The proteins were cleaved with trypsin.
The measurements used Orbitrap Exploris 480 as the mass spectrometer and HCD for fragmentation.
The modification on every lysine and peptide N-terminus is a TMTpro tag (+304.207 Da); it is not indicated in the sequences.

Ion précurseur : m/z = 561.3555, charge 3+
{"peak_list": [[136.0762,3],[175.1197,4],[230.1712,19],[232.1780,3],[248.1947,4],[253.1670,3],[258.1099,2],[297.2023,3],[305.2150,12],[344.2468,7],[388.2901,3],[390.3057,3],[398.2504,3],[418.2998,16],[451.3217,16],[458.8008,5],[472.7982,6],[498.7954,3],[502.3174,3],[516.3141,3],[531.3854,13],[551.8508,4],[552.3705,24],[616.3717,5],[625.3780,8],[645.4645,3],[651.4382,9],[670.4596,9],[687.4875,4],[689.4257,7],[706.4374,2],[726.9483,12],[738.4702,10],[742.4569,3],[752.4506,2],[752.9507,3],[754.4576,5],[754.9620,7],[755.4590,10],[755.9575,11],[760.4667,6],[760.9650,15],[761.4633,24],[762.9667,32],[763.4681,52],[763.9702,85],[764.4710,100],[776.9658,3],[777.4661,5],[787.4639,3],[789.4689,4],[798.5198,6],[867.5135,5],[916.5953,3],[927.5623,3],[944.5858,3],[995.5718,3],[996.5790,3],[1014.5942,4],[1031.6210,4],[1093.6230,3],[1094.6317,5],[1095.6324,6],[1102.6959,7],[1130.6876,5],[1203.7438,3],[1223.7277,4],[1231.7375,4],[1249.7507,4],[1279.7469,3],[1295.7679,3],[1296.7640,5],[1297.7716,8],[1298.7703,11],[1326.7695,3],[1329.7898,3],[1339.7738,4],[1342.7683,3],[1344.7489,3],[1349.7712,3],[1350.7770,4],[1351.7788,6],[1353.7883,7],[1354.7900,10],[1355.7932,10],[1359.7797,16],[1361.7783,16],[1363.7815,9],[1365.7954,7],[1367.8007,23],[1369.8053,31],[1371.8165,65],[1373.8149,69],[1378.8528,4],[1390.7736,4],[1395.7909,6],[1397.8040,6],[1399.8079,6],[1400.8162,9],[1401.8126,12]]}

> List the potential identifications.
LLRQESVTK, 99%

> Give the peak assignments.
tag ion 305.22, b3++ 344.25, a1 390.31, b1 418.30, y1 451.32, b5++ 472.80, b6++ 516.31, b2 531.39, y2 552.37, b8++ 616.37, y3 651.44, b3-NH3 670.46, b3 687.49, y4 738.47, b4-NH3 798.52, y5 867.51, a5 916.60, b5-NH3 927.56, b5 944.59, y6 995.57, b6-NH3 1014.59, b6 1031.62, a7 1102.70, b7 1130.69, a8 1203.74, b8 1231.74

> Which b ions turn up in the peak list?
b1, b2, b3, b5, b6, b7 and b8.